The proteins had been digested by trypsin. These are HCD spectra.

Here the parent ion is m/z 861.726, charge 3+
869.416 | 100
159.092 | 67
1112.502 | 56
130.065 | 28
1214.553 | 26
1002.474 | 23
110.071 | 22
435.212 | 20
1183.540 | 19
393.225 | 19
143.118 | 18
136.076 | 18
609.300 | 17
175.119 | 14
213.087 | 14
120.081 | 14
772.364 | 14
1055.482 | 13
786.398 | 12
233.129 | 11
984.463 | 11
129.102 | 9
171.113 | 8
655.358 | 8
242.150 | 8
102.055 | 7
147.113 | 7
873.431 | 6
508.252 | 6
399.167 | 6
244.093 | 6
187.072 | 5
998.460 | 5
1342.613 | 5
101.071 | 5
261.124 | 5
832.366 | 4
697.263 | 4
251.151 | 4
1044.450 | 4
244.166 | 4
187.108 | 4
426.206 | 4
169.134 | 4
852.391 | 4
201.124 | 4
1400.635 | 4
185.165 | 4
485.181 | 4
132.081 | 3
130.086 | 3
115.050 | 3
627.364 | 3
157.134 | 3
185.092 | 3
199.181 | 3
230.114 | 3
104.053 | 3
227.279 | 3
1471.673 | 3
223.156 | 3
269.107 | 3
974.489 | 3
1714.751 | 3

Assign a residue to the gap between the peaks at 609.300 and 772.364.
The spacing of 163.064 matches tyrosine (Y), whose residue mass is 163.063.

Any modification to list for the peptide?
No modification to report.

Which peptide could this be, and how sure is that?
GIAYLHMSEPDWAGGEPYTDAFR, probability 99%

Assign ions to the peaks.
869.416 is y7+; 159.092 is W immonium; 1112.502 is y10+; 1214.553 is b11+; 1002.474 is b9+; 110.071 is H immonium; 435.212 is y7++; 1183.540 is y11+; 393.225 is y3+; 143.118 is a2+; 136.076 is Y immonium; 609.300 is y5+; 175.119 is y1+; 213.087 is internal PD; 120.081 is F immonium; 772.364 is y6+; 1055.482 is y9+; 786.398 is b7+; 233.129 is internal PY-CO; 984.463 is b9-H2O+; 171.113 is b2+; 655.358 is b6+; 242.150 is b3+; 102.055 is E immonium; 873.431 is b8+; 508.252 is y4+; 399.167 is internal PDW; 244.093 is internal GGE; 187.072 is internal GE; 998.460 is y8+; 261.124 is internal PY; 251.151 is internal LH; 426.206 is y7-H2O++; 852.391 is y7-NH3+; 1400.635 is b12+; 485.181 is internal HMSE; 115.050 is internal GG; 627.364 is a6+; 185.092 is internal PD-CO; 104.053 is M immonium; 1471.673 is b13+; 223.156 is internal LH-CO; 269.107 is internal HM; 1714.751 is b16+

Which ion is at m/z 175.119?
m/z 175.119 is y1+: the last residue (R), charge 1+.

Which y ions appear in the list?
y1, y3, y4, y5, y6, y7, y8, y9, y10 and y11.